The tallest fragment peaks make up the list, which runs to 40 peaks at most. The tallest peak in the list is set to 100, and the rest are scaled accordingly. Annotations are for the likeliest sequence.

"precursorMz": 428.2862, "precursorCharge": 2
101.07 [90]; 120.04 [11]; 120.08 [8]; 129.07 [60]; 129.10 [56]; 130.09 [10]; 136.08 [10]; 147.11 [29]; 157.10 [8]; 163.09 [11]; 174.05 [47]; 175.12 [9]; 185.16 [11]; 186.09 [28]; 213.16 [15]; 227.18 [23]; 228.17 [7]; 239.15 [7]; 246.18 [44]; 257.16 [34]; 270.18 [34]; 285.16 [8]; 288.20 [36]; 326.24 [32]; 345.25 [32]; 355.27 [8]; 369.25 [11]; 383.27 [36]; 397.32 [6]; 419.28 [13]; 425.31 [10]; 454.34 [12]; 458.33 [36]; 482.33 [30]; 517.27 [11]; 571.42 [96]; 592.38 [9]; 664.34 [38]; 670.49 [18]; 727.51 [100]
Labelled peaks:
ion	m/z
a2	101.07
b2	129.07
y1-H2O	129.10
y1-NH3	130.09
y1	147.11
int GV	157.10
int VL-CO	185.16
b3	186.09
int VL	213.16
int LL	227.18
y2-H2O	228.17
y2	246.18
a4	257.16
int GVL	270.18
b4	285.16
int VLL	326.24
y3	345.25
int GVLL	383.27
precursor-H2O++	419.28
int VLLV	425.31
y4	458.33
y5	571.42
b7-H2O	592.38
y6	670.49
y7	727.51
ID: GAGVLLVVK, probability 99%
Formula: C40H74N10O10
Theoretical neutral mass: 854.5589 Da
Precursor error: -1.3 ppm
Bonds covered: 7 of 8
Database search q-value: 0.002
Stretches of unproven order: G1-A2

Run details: Sampled organism(s): Ferrimicrobium acidiphilum DSM 19497. Conditions of this sample: strain: DSM 19497; material: cells. Digested with trypsin. These are HCD spectra acquired on Orbitrap Fusion.